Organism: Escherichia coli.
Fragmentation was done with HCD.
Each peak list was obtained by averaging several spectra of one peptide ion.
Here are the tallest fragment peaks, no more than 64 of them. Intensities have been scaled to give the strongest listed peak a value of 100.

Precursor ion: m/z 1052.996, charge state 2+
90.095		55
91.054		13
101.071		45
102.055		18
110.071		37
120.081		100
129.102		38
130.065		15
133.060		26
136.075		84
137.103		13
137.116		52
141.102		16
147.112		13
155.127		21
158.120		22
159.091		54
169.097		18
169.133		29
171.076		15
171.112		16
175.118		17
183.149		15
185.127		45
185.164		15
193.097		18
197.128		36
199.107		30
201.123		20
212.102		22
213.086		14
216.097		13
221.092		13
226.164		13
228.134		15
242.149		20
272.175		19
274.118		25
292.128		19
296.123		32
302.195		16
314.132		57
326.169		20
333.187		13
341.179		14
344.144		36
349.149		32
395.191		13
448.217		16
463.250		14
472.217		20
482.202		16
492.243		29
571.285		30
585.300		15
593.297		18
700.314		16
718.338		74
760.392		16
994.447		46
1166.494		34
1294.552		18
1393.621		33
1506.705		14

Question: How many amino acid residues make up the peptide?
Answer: Its length is 18 residues.

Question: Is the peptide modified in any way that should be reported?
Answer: Yes, this peptide carries a heavy SILAC label on R18.

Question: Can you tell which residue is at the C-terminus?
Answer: Arginine (R).

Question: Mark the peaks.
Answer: 185.127 = y1 +R(+10), 492.243 = y4 +SGY, 718.338 = y6 +PE, 994.447 = y8 +FE, 1166.494 = y10 +GD, 1294.552 = y11 +Q, 1393.621 = y12 +V, 1506.705 = y13 +I, 197.128 = b2 +VP, 326.169 = b3 +E, 395.191 = b4-H2O, 169.133 = a2, 296.123 = int(PES-H2O), 314.132 = int(PES), 101.071 = immonium Q, 102.055 = immonium E, 120.081 = immonium F, 136.075 = immonium Y, 159.091 = immonium W

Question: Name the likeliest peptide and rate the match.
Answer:
- VPESWIVQGDFEPESGYR(+10) (99%)

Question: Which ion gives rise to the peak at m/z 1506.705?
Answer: For m/z 1506.705, the assignment is y13: the last 13 residues (IVQGDFEPESGYR), charge 1+.